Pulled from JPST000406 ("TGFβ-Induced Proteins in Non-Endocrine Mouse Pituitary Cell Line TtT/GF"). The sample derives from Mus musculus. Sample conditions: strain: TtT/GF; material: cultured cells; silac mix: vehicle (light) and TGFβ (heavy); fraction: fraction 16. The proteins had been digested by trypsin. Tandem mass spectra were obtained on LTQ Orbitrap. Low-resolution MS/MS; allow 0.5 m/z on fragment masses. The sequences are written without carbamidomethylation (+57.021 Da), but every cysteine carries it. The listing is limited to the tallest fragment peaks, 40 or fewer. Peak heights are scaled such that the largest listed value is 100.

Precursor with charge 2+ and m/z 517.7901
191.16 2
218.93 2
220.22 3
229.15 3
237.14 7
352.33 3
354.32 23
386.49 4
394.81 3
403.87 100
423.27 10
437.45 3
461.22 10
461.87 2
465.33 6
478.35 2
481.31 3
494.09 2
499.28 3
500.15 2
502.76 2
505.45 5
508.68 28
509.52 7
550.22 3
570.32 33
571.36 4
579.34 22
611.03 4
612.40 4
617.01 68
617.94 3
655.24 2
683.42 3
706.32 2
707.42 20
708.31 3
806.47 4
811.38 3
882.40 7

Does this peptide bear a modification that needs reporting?
Yes, the peptide has a heavy SILAC label on K10.

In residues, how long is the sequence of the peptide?
Peptide length = 10 residues.

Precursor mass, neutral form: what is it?
1033.566 Da, calculated as (m/z − 1.00728) × 2.

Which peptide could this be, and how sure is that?
LDVHFAGAAK(+6)
Confidence: confident, 99%

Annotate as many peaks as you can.
y8++ 403.87 | y6 570.32 | precursor-H2O++ 508.68 | y7++ 354.32 | y7 707.42 | y5 423.27 | y9++ 461.22 | b9 882.40 | b4 465.33 | y8 806.47 | y6 iso1 571.36 | b5 612.40 | y4 352.33 | b8 811.38 | y7 iso1 708.31 | b2 229.15 | b6 683.42

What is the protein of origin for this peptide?
Filamin-C (Flnc, Q8VHX6), residues 903 to 912.